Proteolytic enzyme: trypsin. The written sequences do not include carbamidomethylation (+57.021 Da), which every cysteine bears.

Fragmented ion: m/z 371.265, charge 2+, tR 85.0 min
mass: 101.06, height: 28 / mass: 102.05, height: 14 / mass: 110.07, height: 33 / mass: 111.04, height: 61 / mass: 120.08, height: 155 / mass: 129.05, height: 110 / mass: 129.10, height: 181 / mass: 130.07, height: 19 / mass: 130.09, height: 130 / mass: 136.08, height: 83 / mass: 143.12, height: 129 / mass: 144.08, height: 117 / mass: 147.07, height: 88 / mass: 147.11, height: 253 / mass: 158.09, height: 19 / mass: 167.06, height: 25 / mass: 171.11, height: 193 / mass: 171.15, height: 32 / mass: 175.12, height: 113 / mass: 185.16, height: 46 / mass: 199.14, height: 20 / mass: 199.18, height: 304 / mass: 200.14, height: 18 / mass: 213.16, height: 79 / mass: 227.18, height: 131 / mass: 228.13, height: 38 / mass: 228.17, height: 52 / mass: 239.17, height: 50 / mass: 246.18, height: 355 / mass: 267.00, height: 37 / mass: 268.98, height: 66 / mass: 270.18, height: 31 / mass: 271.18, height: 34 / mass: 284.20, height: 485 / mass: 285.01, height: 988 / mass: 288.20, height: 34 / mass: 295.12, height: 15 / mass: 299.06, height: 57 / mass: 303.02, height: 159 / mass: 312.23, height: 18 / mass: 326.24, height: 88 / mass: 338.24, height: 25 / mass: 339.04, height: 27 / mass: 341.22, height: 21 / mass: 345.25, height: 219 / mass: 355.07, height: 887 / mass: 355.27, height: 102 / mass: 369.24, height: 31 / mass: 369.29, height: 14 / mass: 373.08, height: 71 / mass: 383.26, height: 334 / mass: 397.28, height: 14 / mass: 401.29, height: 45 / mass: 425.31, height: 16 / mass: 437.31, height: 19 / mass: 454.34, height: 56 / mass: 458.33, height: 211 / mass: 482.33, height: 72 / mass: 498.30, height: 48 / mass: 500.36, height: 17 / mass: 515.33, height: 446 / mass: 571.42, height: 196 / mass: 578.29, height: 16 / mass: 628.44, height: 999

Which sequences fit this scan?
LGLLVVK (99%)

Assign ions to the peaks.
y(1)-H2O+ = 129.10, y(1)-NH3+ = 130.09, a(2)+ = 143.12, y(1)+ = 147.11, b(2)+ = 171.11, y(2)-H2O+ = 228.17, y(2)+ = 246.18, b(3)+ = 284.20, internal-LVV = 312.23, internal-LLV = 326.24, y(3)+ = 345.25, internal-GLLV = 383.26, b(4)+ = 397.28, internal-LLVV = 425.31, y(4)+ = 458.33, y(5)+ = 571.42, y(6)+ = 628.44

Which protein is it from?
Thromboxane-A synthase (Tbxas1, P36423), residues 484 to 490.